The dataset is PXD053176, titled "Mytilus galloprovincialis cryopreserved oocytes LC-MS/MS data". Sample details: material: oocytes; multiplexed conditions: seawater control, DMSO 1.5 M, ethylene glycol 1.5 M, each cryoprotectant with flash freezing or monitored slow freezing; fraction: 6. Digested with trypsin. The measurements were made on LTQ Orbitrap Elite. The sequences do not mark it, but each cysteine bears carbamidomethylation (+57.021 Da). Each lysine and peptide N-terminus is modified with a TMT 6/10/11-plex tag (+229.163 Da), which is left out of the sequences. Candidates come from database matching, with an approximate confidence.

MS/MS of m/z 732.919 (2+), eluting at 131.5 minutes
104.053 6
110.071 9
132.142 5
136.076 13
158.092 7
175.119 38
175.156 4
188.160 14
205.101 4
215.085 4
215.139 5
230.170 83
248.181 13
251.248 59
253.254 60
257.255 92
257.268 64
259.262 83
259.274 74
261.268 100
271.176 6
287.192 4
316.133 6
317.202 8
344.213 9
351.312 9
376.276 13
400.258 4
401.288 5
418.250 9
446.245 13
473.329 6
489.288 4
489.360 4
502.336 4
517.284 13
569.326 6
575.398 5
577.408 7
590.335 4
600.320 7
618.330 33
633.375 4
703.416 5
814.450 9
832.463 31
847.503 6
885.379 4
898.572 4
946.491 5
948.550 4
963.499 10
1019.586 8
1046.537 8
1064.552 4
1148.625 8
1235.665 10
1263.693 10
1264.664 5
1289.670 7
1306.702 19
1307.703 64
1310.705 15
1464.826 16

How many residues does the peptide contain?
Residue count: 11.

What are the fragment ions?
175.119 (y(1)), 401.288 (y(3)), 502.336 (y(4)), 633.375 (y(5)), 847.503 (y(7)), 948.550 (y(8)), 1019.586 (y(9)), 317.202 (b(1)), 446.245 (b(2)), 517.284 (b(3)), 618.330 (b(4)), 832.463 (b(6)), 963.499 (b(7)), 1064.552 (b(8)), 158.092 (y(1)-NH3), 271.176 (y(2)-NH3), 600.320 (b(4)-H2O), 814.450 (b(6)-H2O), 1046.537 (b(8)-H2O), 418.250 (a(2)), 489.288 (a(3)), 590.335 (a(4)), 1464.826 (parent), 104.053 (Imm-M), 230.170 (whole tag)

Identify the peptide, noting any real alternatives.
SEATLTMTLLR (prob. 99%)

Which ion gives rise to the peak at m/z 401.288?
m/z 401.288, ion y(3), the last 3 residues (LLR), charge 1+.

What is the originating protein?
Uncharacterized protein (MGAL_10B036451, A0A8B6GCT4), residues 329 to 339 (not unique: other genes encoding it, 1).

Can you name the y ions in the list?
y1, y3, y4, y5, y7, y8 and y9.